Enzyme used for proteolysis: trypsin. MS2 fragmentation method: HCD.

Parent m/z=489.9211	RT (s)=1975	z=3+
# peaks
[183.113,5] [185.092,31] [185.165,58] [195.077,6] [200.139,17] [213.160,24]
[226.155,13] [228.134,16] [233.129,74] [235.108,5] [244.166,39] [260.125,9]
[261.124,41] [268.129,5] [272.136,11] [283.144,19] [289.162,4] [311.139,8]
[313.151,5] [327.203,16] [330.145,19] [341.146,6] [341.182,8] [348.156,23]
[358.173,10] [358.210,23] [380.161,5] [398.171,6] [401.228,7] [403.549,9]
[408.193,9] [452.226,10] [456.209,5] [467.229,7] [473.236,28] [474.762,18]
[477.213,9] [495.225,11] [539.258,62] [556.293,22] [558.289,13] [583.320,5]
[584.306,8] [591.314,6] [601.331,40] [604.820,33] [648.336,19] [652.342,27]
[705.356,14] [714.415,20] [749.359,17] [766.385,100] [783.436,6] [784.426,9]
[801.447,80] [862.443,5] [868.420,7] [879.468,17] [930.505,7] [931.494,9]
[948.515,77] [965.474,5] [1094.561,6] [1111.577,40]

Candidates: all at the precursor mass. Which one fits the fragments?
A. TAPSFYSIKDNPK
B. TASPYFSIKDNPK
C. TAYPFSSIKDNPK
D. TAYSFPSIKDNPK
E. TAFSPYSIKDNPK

Option B. b and y ions matched: 10 for A, 14 for B, 8 for C, 8 for D and 8 for E.

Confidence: 99%
Annotated peaks: {"int SP": 185.092, "y2-H2O": 226.155, "int PY-CO": 233.129, "int FS": 235.108, "y2": 244.166, "b3": 260.125, "int PY": 261.124, "int YF-CO": 283.144, "int YF": 311.139, "int SPY-H2O": 330.145, "y3-NH3": 341.182, "int SPY": 348.156, "int KDN": 358.173, "y3": 358.210, "int YFS-H2O": 380.161, "int YFS": 398.171, "y7++": 401.228, "y10+++": 403.549, "int PYF": 408.193, "y4-NH3": 456.209, "y4": 473.236, "y8++": 474.762, "int SPYF": 495.225, "y9++": 556.293, "y5-H2O": 583.320, "y5-NH3": 584.306, "y5": 601.331, "y10++": 604.820, "y11++": 648.336, "y6": 714.415, "y7-H2O": 783.436, "y7-NH3": 784.426, "y7": 801.447, "y8-H2O": 930.505, "y8-NH3": 931.494, "y8": 948.515, "y9-NH3": 1094.561, "y9": 1111.577}
Likely co-fragmented peptide: VLNISYNR/2 at m/z 489.77, with b2 213.160, y2 289.162, b3 327.203, y3 452.226, y4 539.258, y5 652.342, y6 766.385, y7 879.468